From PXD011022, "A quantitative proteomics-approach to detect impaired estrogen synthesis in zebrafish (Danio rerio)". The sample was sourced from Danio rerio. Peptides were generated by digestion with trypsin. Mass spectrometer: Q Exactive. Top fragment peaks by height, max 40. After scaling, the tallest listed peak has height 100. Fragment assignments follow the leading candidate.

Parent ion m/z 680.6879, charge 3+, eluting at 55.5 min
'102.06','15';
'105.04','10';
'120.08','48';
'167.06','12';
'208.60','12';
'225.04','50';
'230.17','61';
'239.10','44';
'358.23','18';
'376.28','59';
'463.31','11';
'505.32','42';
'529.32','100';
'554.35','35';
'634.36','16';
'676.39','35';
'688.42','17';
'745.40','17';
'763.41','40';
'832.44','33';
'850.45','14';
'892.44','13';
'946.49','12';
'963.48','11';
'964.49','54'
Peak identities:
376.28: y1 +K[TMT6plex]
505.32: y2 +E
634.36: y3 +E
892.44: y5 +EE
963.48: y6 +A
529.32: b3 +[TMT6plex]-LAD
676.39: b4 +F
763.41: b5 +S
850.45: b6 +S
964.49: b7 +N
745.40: b5-H2O
832.44: b6-H2O
946.49: b7-H2O
102.06: imm(E)
120.08: imm(F)
230.17: intact tag
ID: [TMT6plex]-LADFSSNLAEEEEK[TMT6plex]
Estimated confidence: toss-up
Also possible: [TMT6plex]-IADFSSNLAEEEEK[TMT6plex] [toss-up]
Leucine and isoleucine cannot be told apart here.